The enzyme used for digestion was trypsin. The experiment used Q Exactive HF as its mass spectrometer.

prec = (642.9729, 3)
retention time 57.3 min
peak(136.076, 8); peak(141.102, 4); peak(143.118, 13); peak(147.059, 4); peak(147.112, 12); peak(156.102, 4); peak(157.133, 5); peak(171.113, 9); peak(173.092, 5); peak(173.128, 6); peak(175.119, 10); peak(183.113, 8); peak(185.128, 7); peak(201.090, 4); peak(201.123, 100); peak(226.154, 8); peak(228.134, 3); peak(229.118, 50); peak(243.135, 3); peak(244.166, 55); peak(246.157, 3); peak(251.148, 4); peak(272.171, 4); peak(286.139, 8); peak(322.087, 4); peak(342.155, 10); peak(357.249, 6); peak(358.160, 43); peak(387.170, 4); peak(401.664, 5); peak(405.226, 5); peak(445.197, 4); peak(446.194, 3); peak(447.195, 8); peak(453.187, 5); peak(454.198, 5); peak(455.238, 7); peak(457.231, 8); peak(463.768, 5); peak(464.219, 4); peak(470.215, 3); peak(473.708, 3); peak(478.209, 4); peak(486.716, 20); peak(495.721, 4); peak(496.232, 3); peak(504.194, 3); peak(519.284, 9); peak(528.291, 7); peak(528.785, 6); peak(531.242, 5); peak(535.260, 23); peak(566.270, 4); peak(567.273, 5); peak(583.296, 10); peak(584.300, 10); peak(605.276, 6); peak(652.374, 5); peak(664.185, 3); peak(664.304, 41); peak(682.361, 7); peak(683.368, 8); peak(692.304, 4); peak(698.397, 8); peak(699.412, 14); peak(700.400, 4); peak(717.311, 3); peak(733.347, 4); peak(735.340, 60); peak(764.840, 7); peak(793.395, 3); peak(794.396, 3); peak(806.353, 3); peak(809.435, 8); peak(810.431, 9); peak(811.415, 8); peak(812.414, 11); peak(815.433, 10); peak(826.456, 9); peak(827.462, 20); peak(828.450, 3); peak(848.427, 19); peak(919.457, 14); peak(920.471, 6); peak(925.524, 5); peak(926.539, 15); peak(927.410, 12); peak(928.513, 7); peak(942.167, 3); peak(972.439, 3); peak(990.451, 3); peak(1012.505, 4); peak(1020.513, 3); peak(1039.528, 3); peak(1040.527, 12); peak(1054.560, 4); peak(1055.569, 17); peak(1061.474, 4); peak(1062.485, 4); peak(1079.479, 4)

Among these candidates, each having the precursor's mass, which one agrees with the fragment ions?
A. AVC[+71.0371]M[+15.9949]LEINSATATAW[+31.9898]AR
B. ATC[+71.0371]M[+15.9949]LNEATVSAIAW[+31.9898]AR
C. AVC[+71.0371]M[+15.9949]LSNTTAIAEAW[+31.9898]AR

C. Matched fragment ions of the b and y series: 6 for A, 5 for B and 14 for C.

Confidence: strong, 90%
Peak identities: 175.119 (y1), 246.157 (y2), 464.219 (y3), 535.260 (y4), 664.304 (y5), 735.340 (y6), 848.427 (y7), 919.457 (y8), 1020.513 (y9), 171.113 (b2), 605.276 (b5), 692.304 (b6), 806.353 (b7), 1079.479 (b10), 447.195 (y3-NH3), 990.451 (b9-H2O), 1061.474 (b10-H2O), 143.118 (a2), 1062.485 (b10-H2O+i)